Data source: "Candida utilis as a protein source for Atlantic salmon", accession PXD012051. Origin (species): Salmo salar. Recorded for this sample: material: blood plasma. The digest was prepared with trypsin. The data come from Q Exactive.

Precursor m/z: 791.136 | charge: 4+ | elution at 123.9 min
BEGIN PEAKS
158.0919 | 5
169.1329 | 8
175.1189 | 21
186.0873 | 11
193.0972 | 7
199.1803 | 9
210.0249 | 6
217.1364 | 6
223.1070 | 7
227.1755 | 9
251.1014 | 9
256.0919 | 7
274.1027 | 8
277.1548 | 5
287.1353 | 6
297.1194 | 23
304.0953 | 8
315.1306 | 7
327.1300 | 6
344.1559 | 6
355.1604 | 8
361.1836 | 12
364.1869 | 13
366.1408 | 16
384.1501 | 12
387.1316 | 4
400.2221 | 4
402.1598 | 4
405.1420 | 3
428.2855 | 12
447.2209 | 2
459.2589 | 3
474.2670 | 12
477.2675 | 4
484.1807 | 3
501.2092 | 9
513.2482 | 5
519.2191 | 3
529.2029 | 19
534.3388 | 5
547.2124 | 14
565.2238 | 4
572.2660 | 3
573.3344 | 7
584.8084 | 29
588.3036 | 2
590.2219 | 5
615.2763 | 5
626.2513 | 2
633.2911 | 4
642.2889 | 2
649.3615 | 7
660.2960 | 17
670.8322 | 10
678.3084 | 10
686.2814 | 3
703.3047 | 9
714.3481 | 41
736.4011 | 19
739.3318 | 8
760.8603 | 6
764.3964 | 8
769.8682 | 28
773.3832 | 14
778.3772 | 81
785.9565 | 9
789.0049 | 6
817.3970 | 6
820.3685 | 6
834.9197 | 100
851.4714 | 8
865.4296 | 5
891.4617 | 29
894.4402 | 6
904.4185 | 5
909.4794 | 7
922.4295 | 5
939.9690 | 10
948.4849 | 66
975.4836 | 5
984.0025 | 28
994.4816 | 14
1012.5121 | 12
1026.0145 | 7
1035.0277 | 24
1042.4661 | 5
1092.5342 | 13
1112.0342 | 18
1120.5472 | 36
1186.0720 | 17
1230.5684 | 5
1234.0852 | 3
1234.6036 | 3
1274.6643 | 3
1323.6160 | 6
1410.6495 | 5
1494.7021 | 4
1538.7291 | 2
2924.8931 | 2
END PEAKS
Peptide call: EGQSYLLMGDTANLIQSGDRFEYVLGER
Confidence: high
Formula: C137H213N37O47S; Cleavages seen: 20 of 27; Taxon: Salmo salar; Neutral mass: 3160.515 Da
Identified fragments:
ion	m/z
y1-NH3+	158.09
y1+	175.12
internal GQ	186.09
internal LL-CO	199.18
internal SY-CO	223.11
internal LL	227.18
internal SY	251.10
internal GDT-H2O	256.09
internal GDT	274.10
internal YL	277.15
a3+	287.14
b3-H2O+	297.12
internal MGD	304.10
b3+	315.13
y3-NH3+	344.16
y3+	361.18
internal SYL	364.19
b4-H2O+	384.15
b4+	402.16
internal MGDT	405.14
y4+	474.27
internal SYLL	477.27
b5-H2O+	547.21
b5+	565.22
y5+	573.33
y9++	584.81
b6-H2O+	660.30
y11++	670.83
b6+	678.31
y12++	714.35
y6+	736.40
y13-NH3++	769.87
b7-H2O+	773.38
y13++	778.38
y14++	834.92
y15++	891.46
a8+	894.44
b8-H2O+	904.42
b8+	922.43
y16-NH3++	939.97
y16++	948.48
y17-NH3++	975.48
y17++	984.00
y8+	1012.51
y18-NH3++	1026.01
y20-NH3++	1112.03
y20++	1120.55
y21++	1186.07
y13-NH3+	1538.73